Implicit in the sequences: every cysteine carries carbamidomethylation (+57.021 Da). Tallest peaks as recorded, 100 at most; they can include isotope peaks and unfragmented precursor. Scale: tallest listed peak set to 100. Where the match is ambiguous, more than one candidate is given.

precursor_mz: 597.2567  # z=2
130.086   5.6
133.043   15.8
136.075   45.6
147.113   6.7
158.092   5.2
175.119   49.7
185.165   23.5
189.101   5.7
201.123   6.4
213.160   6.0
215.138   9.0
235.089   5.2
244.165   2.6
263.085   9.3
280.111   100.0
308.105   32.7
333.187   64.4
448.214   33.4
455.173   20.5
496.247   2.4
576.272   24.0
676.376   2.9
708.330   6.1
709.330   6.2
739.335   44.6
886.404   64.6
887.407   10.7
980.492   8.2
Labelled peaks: 175.12 y1 +R | 333.19 y3 +SA | 448.21 y4 +D | 576.27 y5 +Q | 739.34 y6 +Y | 886.40 y7 +F | 308.11 b2 +CF | 455.17 b3 +F | 158.09 y1-NH3 | 133.04 a1 | 280.11 a2 | 136.08 immonium Y | 887.41 y7 iso1
Sequence: CFFYQDSAR (very high)
Chemical formula: C53H72N14O16S | Monoisotopic mass: 1192.4971 Da | Mass error: +1.4 ppm | Share of listed intensity explained: 83% | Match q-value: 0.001 | Observed mass: 1192.499 Da | Stretches of unproven order: C1-F2, S7-A8

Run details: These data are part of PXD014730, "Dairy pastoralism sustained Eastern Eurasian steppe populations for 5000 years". Ancient dental calculus from individuals at archaeological sites in the Eastern Eurasian steppe was analysed by shotgun proteomics to detect dietary milk proteins. The aim was to date the onset of ruminant and horse dairying across about 5000 years. Recorded for this sample: organism: Homo sapiens (ancient); material: dental calculus; extract: demineralized, SP3 protein extraction. Protease used: trypsin. Measured on Q Exactive.